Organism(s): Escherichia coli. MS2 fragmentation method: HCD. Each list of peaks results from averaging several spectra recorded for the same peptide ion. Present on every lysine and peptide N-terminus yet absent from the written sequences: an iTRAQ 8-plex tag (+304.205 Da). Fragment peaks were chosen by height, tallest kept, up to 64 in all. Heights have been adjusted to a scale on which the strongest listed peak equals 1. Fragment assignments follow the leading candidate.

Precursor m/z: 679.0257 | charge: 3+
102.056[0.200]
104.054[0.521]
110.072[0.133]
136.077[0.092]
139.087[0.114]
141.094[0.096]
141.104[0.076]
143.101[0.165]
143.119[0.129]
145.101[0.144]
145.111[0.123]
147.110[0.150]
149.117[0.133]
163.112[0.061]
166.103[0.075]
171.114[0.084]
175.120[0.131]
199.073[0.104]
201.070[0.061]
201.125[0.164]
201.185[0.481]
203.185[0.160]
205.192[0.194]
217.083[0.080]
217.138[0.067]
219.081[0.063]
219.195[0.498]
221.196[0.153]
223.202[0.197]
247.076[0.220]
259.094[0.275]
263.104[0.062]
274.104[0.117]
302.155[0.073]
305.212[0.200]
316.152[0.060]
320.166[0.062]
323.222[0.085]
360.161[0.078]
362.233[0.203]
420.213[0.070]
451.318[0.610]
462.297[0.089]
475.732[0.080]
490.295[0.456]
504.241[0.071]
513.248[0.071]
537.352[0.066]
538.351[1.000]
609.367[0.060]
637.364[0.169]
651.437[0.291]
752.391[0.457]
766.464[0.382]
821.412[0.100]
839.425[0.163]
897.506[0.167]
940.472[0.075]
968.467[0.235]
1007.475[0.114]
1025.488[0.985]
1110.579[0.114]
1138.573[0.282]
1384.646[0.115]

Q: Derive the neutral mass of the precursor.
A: 2034.055 Da = 3 × (m/z − 1.00728).

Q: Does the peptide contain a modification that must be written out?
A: Negative.

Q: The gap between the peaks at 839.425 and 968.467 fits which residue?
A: A residue mass of 129.043, that of glutamate (E), matches the observed gap of 129.042.

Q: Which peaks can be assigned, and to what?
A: 451.318 = y1+ +K, 538.351 = y2+ +S, 651.437 = y3+ +L, 766.464 = y4+ +D, 897.506 = y5+ +M, 362.233 = b1+ +G, 490.295 = b2+ +Q, 637.364 = b3+ +F, 752.391 = b4+ +D, 839.425 = b5+ +S, 968.467 = b6+ +E, 1025.488 = b7+ +G, 1138.573 = b8+ +L, 1384.646 = b10+ +MD, 821.412 = b5-H2O+, 1007.475 = b7-H2O+, 462.297 = a2+, 609.367 = a3+, 940.472 = a6+, 1110.579 = a8+, 143.119 = internal-GL-CO, 171.114 = internal-GL, 199.073 = internal-SE-H2O, 201.125 = internal-LS, 217.083 = internal-SE, 219.081 = internal-MD-CO, 247.076 = internal-MD, 263.104 = internal-FD, 274.104 = internal-SEG, 302.155 = internal-GLM, 316.152 = internal-DLS, 360.161 = internal-LMD, 102.056 = immonium E, 104.054 = immonium M, 305.212 = whole tag

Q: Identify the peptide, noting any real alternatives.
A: GQFDSEGLMDLSK
How sure: confident, 99%

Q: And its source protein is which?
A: Flavohemoprotein (hmp, P24232), residues 335 to 347.